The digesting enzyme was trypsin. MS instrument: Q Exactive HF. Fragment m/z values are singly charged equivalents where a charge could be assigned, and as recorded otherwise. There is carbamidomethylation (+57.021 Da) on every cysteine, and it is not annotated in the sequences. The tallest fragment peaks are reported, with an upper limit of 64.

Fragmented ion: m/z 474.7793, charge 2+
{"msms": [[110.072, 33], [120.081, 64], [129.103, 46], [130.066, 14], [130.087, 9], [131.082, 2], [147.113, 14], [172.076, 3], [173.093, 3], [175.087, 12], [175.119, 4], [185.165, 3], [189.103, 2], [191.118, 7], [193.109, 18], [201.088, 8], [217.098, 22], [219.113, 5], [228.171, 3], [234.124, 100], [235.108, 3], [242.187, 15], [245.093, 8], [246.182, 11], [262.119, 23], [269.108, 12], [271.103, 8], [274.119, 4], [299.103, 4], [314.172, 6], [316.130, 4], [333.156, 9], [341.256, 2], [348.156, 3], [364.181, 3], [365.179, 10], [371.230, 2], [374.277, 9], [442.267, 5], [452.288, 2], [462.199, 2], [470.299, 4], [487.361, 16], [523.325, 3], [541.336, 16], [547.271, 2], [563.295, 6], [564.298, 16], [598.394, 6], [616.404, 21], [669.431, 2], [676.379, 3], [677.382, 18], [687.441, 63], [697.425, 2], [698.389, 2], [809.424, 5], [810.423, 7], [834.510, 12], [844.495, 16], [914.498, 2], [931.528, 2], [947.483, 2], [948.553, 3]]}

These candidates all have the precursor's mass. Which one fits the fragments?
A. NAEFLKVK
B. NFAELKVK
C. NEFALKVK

Which one? B, NFAELKVK.

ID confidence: high
Assigned peaks:
m/z 147.11: y1
m/z 246.18: y2
m/z 374.28: y3
m/z 487.36: y4
m/z 616.40: y5
m/z 687.44: y6
m/z 834.51: y7
m/z 262.12: b2
m/z 333.16: b3
m/z 462.20: b4
m/z 129.10: y1-H2O
m/z 130.09: y1-NH3
m/z 228.17: y2-H2O
m/z 598.39: y5-H2O
m/z 669.43: y6-H2O
m/z 245.09: b2-NH3
m/z 316.13: b3-NH3
m/z 234.12: a2
m/z 948.55: precursor
m/z 173.09: internal AE-CO
m/z 191.12: internal FA-CO
m/z 201.09: internal AE
m/z 219.11: internal FA
m/z 242.19: internal LK
m/z 314.17: internal AEL
m/z 341.26: internal LKV
m/z 348.16: internal FAE
m/z 371.23: internal ELK
m/z 442.27: internal AELK
m/z 470.30: internal ELKV
m/z 120.08: F immonium